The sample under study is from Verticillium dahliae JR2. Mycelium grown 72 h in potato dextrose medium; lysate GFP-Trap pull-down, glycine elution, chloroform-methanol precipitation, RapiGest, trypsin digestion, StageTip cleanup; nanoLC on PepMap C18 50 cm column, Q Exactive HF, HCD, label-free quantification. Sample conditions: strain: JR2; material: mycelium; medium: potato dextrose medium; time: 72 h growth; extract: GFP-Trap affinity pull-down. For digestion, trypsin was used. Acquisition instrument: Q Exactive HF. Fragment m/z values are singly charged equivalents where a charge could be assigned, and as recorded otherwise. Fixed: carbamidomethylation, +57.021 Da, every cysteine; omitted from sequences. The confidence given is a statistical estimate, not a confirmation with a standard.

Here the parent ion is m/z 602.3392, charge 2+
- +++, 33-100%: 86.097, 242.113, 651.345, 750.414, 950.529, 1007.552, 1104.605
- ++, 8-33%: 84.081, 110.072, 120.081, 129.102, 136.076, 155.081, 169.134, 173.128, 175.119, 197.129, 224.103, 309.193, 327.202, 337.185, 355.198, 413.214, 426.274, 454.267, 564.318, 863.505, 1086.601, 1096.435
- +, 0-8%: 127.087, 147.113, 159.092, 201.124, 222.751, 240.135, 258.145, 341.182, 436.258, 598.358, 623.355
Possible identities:
1. VPGSIVSFIER (99%)
Modifications: none | Calculated mass: 1202.6659 Da | Matched intensity: 82% | Bond coverage: 8 of 10 | Protein match: Eukaryotic translation initiation factor 3 subunit C (NIP1, A0A366PA69) | Protein positions: 370-380 | Precursor neutral mass: 1202.664 Da | Order not fixed by the main ion series: F8-E10
Labelled peaks: 175.119 (y1), 564.318 (y4), 651.345 (y5), 750.414 (y6), 863.505 (y7), 950.529 (y8), 1007.552 (y9), 1104.605 (y10), 197.129 (b2), 341.182 (b4), 454.267 (b5), 1086.601 (y10-H2O), 436.258 (b5-H2O), 169.134 (a2), 426.274 (a5), 127.087 (internal-PG-CO), 155.081 (internal-PG), 173.128 (internal-SI-CO), 201.124 (internal-SI), 224.103 (internal-PGS-H2O), 240.135 (internal-GSI-H2O), 242.113 (internal-PGS), 258.145 (internal-GSI), 355.198 (internal-PGSI), 86.097 (immonium L/I), 120.081 (immonium F)